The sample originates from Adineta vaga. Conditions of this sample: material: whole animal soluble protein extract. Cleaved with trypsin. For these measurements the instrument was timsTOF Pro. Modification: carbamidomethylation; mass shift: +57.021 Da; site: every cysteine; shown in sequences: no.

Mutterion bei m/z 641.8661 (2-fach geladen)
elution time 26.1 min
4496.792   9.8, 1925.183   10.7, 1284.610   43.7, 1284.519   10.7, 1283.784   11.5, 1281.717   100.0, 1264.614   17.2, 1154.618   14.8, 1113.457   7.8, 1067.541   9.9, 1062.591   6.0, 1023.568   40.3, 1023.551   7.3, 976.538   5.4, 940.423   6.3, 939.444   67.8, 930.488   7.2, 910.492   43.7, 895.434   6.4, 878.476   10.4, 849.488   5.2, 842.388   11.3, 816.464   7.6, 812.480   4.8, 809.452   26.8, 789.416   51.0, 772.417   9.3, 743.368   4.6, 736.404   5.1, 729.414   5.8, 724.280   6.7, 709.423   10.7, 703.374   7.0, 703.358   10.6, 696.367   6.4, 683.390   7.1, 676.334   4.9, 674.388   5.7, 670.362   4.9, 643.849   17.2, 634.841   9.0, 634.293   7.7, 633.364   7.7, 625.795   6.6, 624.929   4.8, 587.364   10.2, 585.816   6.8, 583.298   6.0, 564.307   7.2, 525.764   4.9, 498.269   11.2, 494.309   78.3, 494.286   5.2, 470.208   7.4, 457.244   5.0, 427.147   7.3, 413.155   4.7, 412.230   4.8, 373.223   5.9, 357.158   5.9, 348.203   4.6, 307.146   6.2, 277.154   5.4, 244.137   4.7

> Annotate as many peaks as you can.
internal PHI (348.203), b3 (373.223), b4-NH3 (457.244), y4 (494.309), b5 (587.364), b6 (674.388), y6 (696.367), b7 (789.416), y7 (809.452), y8 (910.492), y9 (1023.568), y10 (1154.618)

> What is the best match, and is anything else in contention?
KMITISDPHIK
Match probability: 99%

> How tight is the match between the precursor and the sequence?
Calculated m/z: 641.8630; error: +4.8 ppm.